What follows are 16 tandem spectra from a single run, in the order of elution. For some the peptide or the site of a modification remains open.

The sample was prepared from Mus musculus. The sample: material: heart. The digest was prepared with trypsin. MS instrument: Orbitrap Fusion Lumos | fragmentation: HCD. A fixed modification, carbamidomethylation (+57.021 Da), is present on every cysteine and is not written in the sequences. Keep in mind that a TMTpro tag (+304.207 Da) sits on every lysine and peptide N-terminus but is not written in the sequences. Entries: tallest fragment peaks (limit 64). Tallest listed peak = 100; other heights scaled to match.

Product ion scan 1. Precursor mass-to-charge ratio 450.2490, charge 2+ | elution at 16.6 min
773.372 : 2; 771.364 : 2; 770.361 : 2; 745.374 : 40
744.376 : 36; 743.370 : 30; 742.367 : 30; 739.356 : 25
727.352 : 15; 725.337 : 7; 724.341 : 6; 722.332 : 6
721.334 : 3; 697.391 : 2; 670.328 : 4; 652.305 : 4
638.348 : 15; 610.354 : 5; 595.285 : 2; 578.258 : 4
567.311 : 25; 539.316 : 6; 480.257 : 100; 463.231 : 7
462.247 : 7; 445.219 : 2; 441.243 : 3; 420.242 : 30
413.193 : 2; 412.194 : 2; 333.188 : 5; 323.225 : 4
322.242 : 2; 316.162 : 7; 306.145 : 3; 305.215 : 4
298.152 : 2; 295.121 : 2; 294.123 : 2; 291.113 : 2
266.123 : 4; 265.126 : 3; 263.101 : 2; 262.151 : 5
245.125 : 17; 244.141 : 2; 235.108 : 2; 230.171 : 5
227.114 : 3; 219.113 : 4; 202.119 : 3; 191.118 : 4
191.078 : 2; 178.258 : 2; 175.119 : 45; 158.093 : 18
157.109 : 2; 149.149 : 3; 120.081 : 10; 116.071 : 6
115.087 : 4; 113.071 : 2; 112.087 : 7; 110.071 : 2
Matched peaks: no ion series assigned
Top hit: no confident match

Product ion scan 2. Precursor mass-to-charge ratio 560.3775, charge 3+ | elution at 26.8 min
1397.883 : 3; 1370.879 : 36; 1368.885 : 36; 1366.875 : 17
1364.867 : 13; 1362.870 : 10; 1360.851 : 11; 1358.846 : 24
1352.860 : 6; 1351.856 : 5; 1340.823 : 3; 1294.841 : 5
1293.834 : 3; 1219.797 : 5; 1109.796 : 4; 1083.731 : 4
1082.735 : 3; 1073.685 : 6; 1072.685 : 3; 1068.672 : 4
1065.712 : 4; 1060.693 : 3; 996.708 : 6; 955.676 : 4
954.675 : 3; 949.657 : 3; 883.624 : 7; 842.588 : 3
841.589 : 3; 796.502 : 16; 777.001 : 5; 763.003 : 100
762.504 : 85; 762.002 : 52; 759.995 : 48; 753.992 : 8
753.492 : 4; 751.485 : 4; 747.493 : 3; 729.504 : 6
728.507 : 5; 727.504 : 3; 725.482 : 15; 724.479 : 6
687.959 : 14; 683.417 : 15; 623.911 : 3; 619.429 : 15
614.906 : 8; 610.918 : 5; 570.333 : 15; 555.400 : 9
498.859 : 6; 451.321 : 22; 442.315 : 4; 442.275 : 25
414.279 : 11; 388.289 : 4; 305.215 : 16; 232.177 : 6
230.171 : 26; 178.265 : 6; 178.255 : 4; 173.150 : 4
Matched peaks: no ion series assigned
Top hit: unknown

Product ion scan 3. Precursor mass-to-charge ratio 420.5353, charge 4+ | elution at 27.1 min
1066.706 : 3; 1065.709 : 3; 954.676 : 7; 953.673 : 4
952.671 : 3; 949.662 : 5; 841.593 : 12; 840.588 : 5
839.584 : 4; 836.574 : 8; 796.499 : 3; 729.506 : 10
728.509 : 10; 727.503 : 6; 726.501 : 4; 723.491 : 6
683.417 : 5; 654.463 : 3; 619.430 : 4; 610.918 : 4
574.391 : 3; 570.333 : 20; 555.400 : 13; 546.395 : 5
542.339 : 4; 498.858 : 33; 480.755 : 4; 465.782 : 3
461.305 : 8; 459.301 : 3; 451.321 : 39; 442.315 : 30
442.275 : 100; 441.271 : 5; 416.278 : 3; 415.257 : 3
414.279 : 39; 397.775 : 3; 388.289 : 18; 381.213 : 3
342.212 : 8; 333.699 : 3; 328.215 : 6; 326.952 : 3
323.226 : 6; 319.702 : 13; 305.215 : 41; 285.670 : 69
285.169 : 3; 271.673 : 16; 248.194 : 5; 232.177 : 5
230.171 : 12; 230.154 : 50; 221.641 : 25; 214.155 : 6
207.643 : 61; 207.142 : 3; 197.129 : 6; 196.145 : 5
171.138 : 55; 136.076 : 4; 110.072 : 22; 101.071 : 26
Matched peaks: 451.321 y1 | 498.858 y3(2+) | 555.400 y4(2+) | 570.333 b3 | 285.670 b3(2+) | 683.417 b4 | 342.212 b4(2+) | 546.395 y2-H2O | 542.339 a3 | 416.278 parent-NH3(4+) | 110.072 imm(H) | 305.215 intact tag
Top hit: GHAIKIK [15%]; alternatively HGAIKIK [15%]
The peaks leave doubt about the order of one residue pair.

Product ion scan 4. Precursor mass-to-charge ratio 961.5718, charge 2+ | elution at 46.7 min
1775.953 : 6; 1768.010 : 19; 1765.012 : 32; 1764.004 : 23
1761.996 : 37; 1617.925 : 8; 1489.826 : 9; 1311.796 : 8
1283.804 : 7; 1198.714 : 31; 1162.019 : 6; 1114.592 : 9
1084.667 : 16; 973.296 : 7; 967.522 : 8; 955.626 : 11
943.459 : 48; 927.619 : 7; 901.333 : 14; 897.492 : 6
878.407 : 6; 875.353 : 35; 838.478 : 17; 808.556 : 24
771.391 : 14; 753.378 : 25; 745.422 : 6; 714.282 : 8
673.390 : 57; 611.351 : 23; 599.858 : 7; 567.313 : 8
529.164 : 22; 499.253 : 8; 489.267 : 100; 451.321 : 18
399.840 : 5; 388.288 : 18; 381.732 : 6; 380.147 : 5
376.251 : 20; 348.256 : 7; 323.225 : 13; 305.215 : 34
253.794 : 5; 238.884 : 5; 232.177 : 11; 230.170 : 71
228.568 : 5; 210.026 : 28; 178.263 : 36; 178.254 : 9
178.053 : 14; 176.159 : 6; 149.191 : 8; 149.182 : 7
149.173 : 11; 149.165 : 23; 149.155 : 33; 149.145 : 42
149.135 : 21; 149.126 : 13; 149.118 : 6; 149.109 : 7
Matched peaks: 451.321 y1 | 611.351 y2 | 838.478 y4 | 967.522 y5 | 1114.592 y6 | 376.251 b1 | 808.556 b2 | 955.626 b3 | 1084.667 b4 | 1198.714 b5 | 599.858 b5(2+) | 1311.796 b6 | 348.256 a1 | 1283.804 a6 | 305.215 intact tag
Top hit: AKFENLCK [99%]

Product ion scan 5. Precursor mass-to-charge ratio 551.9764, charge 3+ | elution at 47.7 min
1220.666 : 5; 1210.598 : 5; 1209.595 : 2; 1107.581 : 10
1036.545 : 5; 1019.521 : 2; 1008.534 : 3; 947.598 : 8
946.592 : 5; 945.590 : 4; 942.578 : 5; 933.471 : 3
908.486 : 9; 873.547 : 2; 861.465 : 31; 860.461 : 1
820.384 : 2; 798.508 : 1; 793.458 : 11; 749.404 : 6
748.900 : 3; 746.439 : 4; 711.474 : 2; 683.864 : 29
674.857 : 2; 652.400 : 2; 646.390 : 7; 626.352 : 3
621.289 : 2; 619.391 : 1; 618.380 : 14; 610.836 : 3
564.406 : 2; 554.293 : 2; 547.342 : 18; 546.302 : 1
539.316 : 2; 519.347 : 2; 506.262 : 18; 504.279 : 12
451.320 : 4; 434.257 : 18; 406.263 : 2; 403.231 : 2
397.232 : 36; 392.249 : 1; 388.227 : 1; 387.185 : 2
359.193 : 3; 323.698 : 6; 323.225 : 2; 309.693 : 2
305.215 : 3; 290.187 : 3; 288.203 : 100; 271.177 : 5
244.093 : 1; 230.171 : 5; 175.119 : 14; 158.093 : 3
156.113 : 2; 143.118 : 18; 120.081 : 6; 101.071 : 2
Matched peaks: 175.119 y1 | 288.203 y2 | 434.257 b1 | 618.380 b3 | 746.439 b4 | 158.093 y1-NH3 | 271.177 y2-NH3 | 406.263 a1 | 546.302 parent-NH3(3+) | 101.071 imm(Q) | 120.081 imm(F) | 305.215 intact tag
Top hit: EALQYFYFLR [35%]

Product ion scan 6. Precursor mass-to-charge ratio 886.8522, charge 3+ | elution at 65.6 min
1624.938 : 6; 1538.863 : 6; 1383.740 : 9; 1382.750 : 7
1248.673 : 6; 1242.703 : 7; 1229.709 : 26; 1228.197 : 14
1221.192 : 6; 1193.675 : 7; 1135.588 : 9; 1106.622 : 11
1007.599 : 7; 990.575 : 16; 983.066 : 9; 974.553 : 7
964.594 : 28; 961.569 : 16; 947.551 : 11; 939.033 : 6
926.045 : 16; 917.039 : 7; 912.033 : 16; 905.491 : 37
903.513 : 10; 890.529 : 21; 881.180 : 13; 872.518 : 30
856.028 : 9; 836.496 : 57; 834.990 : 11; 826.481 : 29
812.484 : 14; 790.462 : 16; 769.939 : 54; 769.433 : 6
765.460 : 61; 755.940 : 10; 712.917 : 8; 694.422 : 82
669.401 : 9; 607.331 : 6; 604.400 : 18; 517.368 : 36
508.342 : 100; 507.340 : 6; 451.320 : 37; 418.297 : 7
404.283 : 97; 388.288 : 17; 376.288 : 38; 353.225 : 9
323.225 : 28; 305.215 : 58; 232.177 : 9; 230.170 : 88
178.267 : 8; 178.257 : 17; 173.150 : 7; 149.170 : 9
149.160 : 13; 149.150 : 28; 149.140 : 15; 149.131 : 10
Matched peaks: no ion series assigned
Top hit: unassigned

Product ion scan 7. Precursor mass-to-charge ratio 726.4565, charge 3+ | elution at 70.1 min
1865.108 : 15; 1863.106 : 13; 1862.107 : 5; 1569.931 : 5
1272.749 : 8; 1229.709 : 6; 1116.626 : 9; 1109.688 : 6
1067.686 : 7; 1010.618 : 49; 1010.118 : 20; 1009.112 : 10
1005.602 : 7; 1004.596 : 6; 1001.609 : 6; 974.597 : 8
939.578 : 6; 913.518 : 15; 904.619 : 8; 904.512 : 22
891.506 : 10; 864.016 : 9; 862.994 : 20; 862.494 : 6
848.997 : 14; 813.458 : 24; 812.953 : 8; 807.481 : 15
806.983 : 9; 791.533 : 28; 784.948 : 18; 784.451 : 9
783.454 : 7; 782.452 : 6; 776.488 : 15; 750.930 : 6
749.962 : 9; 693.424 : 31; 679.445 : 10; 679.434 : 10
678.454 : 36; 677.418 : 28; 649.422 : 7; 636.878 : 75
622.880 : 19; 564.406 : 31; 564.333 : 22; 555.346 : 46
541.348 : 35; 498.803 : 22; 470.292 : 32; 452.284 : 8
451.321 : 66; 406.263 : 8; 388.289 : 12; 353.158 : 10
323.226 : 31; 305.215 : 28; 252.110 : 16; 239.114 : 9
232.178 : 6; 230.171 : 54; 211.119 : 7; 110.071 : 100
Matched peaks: 451.321 y1 | 564.406 y2 | 678.454 y3 | 791.533 y4 | 904.619 y5 | 1067.686 y6 | 939.578 b3 | 470.292 b3(2+) | 498.803 b4(2+) | 1109.688 b5 | 555.346 b5(2+) | 1272.749 b6 | 636.878 b6(2+) | 693.424 b7(2+) | 749.962 b8(2+) | 806.983 b9(2+) | 305.215 intact tag | 807.481 b9(2+) 13C
Top hit: KSDGIYIINLK isolated at M+1 [90%]

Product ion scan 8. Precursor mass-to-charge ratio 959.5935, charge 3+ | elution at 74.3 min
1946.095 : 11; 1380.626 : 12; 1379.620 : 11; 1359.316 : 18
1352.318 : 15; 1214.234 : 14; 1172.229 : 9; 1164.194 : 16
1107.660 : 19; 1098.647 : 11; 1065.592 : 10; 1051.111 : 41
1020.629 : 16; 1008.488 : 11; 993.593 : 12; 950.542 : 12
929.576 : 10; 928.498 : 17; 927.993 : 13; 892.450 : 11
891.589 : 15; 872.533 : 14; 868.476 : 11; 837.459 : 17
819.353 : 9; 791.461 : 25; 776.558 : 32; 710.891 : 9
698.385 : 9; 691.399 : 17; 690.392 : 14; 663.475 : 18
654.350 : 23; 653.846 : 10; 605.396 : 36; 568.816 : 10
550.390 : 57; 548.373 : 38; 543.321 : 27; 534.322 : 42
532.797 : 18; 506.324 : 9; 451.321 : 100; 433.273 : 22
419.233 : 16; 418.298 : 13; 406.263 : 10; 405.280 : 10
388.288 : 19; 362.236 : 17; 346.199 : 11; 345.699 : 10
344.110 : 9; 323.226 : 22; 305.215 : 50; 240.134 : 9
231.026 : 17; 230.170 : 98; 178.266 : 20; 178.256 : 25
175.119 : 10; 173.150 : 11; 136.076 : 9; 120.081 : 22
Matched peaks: no ion series assigned
Top hit: no reliable match
A peptide near this m/z would explain some peaks: THFFLNAGNLCNLNYGEGPK (3+), giving 451.321 y1 | 543.321 b2 | 548.373 y2 | 605.396 y3 | 690.392 b3 | 791.461 y5 | 837.459 b4 | 950.542 b5

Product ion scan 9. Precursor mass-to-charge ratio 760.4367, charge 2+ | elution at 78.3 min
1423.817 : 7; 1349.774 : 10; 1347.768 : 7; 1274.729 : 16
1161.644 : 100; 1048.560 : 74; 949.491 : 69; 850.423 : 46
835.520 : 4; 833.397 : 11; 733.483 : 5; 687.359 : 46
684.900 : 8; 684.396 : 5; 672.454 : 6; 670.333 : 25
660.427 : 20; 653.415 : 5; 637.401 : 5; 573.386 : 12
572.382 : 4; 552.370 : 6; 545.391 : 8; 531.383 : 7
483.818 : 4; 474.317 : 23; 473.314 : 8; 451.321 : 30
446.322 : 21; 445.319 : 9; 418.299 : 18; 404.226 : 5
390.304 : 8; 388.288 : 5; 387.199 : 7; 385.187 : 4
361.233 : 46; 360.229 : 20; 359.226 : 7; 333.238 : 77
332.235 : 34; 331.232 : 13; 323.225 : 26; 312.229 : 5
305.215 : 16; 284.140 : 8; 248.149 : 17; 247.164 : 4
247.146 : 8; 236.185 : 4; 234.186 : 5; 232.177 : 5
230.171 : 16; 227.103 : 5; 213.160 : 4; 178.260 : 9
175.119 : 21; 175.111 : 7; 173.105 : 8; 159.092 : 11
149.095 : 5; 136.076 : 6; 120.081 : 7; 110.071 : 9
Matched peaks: no ion series assigned
Top hit: unidentified

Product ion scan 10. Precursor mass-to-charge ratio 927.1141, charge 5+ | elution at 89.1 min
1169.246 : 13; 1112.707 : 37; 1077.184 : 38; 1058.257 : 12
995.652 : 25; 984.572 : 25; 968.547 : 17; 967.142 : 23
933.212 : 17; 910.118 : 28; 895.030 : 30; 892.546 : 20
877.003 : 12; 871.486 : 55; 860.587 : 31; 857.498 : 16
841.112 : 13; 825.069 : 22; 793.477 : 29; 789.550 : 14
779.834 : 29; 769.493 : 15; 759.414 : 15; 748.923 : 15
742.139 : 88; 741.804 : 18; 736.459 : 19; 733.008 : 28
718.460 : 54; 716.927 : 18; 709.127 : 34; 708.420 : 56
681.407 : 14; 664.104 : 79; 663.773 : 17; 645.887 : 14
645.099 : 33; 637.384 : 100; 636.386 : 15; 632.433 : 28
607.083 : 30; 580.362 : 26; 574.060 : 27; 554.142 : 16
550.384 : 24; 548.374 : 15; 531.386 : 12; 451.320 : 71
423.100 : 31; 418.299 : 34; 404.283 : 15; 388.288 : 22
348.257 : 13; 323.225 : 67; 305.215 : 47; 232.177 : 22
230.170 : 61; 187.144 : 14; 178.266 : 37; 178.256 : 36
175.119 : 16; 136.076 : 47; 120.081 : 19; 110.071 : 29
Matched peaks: 451.320 y1 | 580.362 y2 | 637.384 y3 | 708.420 y4 | 871.486 y5 | 984.572 y6 | 404.283 b1 | 733.008 b5(2+) | 789.550 b6(2+) | 825.069 b7(2+) | 550.384 b7(3+) | 860.587 b8(2+) | 574.060 b8(3+) | 910.118 b9(2+) | 607.083 b9(3+) | 967.142 b10(2+) | 645.099 b10(3+) | 995.652 b11(2+) | 664.104 b11(3+) | 1077.184 b12(2+) | 718.460 b12(3+) | 1112.707 b13(2+) | 742.139 b13(3+) | 1169.246 b14(2+) | 779.834 b14(3+) | 933.212 b19(3+) | 423.100 internal-M[+15.9949]CD | 554.142 internal-MM[+15.9949]CD | 136.076 imm(Y) | 305.215 intact tag
Top hit: VKKPVIAAVNGYALGGGCELAMM[+15.9949]CDIIYAGEK [50%]; alternatively VKKPVIAAVNGYALGGGCELAM[+15.9949]MCDIIYAGEK [45%]
The site of the modification is ambiguous.

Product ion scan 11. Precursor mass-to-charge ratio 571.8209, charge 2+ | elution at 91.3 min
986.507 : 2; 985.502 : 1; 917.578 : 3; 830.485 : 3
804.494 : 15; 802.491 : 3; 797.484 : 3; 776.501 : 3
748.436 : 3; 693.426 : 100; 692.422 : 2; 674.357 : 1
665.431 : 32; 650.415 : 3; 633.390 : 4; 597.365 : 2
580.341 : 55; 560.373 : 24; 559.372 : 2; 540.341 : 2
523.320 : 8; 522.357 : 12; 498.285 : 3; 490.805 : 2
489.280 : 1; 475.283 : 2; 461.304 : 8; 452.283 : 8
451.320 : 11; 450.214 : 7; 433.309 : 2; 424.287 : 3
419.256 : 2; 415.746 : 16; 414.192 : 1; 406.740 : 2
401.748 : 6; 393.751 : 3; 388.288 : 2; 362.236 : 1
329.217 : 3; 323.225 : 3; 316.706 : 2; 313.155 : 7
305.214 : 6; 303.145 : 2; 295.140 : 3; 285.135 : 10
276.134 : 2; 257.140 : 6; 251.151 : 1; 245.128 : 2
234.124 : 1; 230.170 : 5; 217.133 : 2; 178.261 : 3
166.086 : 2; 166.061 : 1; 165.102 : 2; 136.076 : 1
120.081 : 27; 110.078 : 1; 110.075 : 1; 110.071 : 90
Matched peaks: no ion series assigned
Top hit: not identified
A peptide near this m/z would explain some peaks: GVVPFIFQAK (3+), giving 451.320 y1 | 461.304 b2 | 522.357 y2 | 560.373 b3 | 650.415 y3 | 797.484 y4 | 804.494 b5 | 917.578 b6

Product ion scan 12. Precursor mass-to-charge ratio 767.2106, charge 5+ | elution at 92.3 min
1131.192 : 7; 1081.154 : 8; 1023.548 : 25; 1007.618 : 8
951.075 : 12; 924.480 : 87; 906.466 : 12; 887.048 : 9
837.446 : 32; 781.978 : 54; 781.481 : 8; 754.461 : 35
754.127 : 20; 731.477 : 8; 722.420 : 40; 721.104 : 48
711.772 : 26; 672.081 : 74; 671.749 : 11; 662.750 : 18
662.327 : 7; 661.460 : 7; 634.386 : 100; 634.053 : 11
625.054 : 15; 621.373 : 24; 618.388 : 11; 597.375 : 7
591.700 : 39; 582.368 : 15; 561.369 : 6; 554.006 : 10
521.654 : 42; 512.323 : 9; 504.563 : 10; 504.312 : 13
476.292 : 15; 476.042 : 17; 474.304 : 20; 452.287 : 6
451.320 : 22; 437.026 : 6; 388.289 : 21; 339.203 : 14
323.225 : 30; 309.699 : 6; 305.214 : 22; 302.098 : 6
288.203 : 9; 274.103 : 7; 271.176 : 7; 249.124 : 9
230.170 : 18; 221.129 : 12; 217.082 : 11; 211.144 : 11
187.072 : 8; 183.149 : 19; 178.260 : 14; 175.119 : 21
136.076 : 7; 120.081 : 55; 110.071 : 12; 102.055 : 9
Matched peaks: no ion series assigned
Top hit: not identified

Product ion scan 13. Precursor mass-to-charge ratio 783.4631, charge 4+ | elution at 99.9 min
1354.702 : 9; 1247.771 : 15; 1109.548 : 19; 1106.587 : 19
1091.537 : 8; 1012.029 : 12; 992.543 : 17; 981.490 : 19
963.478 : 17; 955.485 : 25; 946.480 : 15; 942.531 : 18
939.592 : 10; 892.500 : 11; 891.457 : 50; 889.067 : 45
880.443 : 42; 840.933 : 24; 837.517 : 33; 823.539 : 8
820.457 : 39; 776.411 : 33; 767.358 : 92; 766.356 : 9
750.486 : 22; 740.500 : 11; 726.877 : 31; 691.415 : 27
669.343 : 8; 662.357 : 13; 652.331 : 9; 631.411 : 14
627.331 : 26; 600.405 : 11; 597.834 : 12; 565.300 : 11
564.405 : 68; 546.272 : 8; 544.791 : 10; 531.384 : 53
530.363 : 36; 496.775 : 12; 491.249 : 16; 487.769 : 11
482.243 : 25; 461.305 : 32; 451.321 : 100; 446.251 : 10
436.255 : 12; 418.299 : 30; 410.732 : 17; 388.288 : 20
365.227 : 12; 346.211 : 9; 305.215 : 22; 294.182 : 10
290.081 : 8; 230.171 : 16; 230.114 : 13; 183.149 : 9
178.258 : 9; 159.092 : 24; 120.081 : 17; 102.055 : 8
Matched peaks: 451.321 y1 | 564.405 y2 | 750.486 y3 | 837.517 y4 | 1247.771 y8 | 889.067 y10(2+) | 939.592 y11(2+) | 418.299 b1 | 531.384 b2 | 691.415 b3 | 820.457 b4 | 992.543 b6 | 1106.587 b7 | 1354.702 b9 | 942.531 b11(2+) | 631.411 internal-TPK | 740.500 internal-PKPI | 102.055 imm(E) | 120.081 imm(F) | 159.092 imm(W) | 305.215 intact tag
Top hit: LICEATNFTPKPITVSWLK [99%]

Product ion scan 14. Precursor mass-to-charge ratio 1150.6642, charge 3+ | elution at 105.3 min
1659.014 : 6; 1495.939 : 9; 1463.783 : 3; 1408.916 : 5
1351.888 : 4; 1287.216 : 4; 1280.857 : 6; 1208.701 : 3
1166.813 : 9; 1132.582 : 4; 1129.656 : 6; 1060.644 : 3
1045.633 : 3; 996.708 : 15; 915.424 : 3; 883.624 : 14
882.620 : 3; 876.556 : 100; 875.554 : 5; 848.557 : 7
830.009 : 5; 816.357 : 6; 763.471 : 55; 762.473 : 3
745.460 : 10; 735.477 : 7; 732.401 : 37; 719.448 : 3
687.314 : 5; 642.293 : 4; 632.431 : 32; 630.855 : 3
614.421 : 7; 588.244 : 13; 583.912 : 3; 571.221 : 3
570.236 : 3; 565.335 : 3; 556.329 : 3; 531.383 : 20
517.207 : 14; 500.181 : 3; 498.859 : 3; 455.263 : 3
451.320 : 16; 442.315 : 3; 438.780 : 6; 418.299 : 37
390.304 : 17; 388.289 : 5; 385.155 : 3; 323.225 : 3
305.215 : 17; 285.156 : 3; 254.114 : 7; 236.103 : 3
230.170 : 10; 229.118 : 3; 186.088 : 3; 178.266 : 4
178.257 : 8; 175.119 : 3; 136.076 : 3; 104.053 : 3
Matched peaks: no ion series assigned
Top hit: unassigned
A peptide near this m/z would explain some peaks: IITMLPSSMNAVEVYSGANGILKK (3+), giving 451.320 y1 | 531.383 b2 | 632.431 b3 | 763.471 b4 | 876.556 b5 | 883.624 y2 | 996.708 y3 | 1060.644 b7 | 1166.813 y5 | 1280.857 y6 | 1351.888 y7 | 1408.916 y8 | 1463.783 b11 | 1495.939 y9 | 1659.014 y10

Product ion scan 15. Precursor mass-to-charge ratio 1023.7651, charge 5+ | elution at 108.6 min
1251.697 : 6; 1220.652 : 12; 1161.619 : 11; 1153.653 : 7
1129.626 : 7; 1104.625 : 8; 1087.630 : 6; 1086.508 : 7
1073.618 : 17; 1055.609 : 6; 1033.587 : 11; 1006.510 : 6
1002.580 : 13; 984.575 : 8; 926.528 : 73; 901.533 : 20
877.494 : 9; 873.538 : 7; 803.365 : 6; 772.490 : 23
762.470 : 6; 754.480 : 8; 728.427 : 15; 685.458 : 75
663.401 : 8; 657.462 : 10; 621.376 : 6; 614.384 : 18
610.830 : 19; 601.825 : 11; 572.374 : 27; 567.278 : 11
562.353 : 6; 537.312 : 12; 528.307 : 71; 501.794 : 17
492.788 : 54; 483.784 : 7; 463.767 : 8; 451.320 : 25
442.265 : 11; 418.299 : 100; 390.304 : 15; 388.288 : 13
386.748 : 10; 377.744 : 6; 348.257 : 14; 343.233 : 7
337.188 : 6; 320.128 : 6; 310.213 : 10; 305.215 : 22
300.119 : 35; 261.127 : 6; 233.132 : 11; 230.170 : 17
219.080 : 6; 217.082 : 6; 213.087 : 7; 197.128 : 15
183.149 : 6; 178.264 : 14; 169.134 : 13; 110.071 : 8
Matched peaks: 451.320 y1 | 614.384 y2 | 728.427 y3 | 926.528 y5 | 463.767 y5(2+) | 1153.653 y8 | 1006.510 y15(2+) | 418.299 b1 | 572.374 b3 | 685.458 b4 | 772.490 b5 | 901.533 b6 | 1002.580 b7 | 1073.618 b8 | 1220.652 b9 | 754.480 b5-H2O | 984.575 b7-H2O | 1055.609 b8-H2O | 390.304 a1 | 657.462 a4 | 873.538 a6 | 169.134 internal-PV-CO | 197.128 internal-PV | 217.082 internal-SE | 219.080 internal-AM[+15.9949] | 233.132 internal-M[+15.9949]I-CO | 261.127 internal-M[+15.9949]I | 310.213 internal-IPV | 320.128 internal-TAM[+15.9949] | 562.353 internal-KE | 663.401 internal-TKE | 762.470 internal-VTKE | 110.071 imm(H) | 305.215 intact tag
Top hit: LPGISETAM[+15.9949]IFAGVDVTKEPIPVLPTVHYNM[+15.9949]GGIPTNYK [90%]

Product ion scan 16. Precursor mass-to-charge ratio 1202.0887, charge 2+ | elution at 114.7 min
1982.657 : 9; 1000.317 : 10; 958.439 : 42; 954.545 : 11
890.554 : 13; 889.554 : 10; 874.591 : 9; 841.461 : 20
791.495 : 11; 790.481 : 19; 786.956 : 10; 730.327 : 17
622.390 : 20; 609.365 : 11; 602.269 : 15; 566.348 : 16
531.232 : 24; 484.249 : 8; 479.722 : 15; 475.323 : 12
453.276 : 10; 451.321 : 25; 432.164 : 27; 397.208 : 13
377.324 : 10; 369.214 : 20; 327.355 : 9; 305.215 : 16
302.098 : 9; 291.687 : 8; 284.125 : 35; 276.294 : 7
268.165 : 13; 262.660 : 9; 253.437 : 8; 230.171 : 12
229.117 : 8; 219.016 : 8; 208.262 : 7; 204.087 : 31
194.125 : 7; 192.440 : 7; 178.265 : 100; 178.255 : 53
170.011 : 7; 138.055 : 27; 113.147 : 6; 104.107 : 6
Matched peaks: no ion series assigned
Top hit: not identified